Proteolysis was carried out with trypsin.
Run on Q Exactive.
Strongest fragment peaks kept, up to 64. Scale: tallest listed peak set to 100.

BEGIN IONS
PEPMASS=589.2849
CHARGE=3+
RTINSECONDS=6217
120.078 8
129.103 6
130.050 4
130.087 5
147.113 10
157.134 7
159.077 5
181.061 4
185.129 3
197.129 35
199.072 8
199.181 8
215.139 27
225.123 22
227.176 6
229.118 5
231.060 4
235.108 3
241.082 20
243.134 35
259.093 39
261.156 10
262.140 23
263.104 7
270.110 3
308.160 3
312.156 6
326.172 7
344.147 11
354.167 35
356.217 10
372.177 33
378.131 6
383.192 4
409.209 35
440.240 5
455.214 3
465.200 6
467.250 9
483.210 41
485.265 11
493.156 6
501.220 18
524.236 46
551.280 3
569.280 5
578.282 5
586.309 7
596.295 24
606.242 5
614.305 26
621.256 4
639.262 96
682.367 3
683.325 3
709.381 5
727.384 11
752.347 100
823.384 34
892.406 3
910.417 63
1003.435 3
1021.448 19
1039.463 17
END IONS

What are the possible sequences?
1. ELEELLESALDDFDK [99%]

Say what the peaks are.
y1-H2O = 129.103, y1-NH3 = 130.087, y1 = 147.113, int AL-CO = 157.134, int SA = 159.077, int AL = 185.129, int LL-CO = 199.181, a2 = 215.139, b2-H2O = 225.123, int LL = 227.176, int LD = 229.118, int DD = 231.060, int DF-CO = 235.108, int EE-H2O = 241.082, b2 = 243.134, int EE = 259.093, y2 = 262.140, int DF = 263.104, int LDD = 344.147, b3-H2O = 354.167, int ELL = 356.217, b3 = 372.177, int DDF = 378.131, y3 = 409.209, b4-H2O = 483.210, int LEEL = 485.265, int DDFD = 493.156, b4 = 501.220, y4 = 524.236, a5 = 586.309, b5-H2O = 596.295, b5 = 614.305, y5-H2O = 621.256, y5 = 639.262, b6-H2O = 709.381, b6 = 727.384, y6 = 752.347, y7 = 823.384, y8-H2O = 892.406, y8 = 910.417, y9-H2O = 1021.448, y9 = 1039.463

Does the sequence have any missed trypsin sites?
The peptide contains none.

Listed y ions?
y1, y2, y3, y4, y5, y6, y7, y8 and y9.

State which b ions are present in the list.
b2, b3, b4, b5 and b6.